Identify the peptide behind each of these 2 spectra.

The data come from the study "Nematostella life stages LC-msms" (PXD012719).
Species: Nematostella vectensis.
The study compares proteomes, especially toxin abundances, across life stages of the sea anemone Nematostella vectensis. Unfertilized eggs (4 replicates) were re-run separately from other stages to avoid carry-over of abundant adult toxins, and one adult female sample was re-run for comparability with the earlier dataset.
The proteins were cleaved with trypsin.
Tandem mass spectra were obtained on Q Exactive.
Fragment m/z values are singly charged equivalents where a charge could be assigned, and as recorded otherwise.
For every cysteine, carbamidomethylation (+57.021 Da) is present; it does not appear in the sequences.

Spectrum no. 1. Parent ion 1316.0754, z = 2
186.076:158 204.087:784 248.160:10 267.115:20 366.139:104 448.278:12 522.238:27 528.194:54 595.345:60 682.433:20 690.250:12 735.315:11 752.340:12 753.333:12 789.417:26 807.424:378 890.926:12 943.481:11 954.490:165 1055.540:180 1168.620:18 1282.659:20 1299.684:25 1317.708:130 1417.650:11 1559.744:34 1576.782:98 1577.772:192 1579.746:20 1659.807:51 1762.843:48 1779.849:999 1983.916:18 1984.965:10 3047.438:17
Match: YMN[+1054.3700]LTFPDFTVTK (90%)
Bond coverage: 8 of 12
Annotated peaks: 1779.85 = Y1 | 204.09 = oxonium HexNAc | 807.42 = y7 | 1055.54 = y9 | 954.49 = y8 | 186.08 = oxonium HexNAc-H2O | 366.14 = oxonium HexHexNAc | 1576.78 = Y0 | 595.35 = y5 | 528.19 = oxonium Hex2HexNAc | 522.24 = b4 | 789.42 = y7-H2O | 267.12 = a2 | 1282.66 = y11 | 1168.62 = y10 | 448.28 = y4 | 753.33 = b6-NH3 | 752.34 = b6-H2O | 248.16 = y2

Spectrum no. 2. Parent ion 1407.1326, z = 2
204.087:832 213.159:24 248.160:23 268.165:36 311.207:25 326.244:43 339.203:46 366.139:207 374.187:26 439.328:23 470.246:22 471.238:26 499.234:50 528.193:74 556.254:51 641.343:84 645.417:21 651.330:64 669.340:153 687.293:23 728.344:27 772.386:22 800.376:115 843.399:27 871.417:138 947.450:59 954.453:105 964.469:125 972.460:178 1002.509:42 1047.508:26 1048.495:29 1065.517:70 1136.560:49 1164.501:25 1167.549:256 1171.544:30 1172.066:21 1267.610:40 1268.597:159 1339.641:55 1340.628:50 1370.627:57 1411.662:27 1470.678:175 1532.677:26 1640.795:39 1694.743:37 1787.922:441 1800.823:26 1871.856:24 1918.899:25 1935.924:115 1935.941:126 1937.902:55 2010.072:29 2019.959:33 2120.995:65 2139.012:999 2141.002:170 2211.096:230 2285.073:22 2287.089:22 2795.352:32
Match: GPIACGIMATPNLDN[+876.3223]YTK isolated at M+1 (90%)
Bond coverage: 10 of 17
Annotated peaks: 2139.01 = Y1 | 204.09 = oxonium HexNAc | 366.14 = oxonium HexHexNAc | 972.46 = b10 | 669.34 = b7 | 871.42 = b9 | 964.47 = y8 | 800.38 = b8 | 1935.92 = Y0 | 954.45 = b10-H2O | 641.34 = a7 | 528.19 = oxonium Hex2HexNAc | 1065.52 = y9 | 651.33 = b7-H2O | 947.45 = y8-NH3 | 556.25 = b6 | 499.23 = b5 | 1136.56 = y10 | 339.20 = b4 | 1267.61 = y11 | 268.17 = b3 | 1171.54 = Y2^2 | 1048.50 = y9-NH3 | 1411.66 = b14 | 471.24 = a5 | 1047.51 = y9-H2O | 311.21 = a4 | 248.16 = y2 | 772.39 = a8 | 2285.07 = Y1+Fuc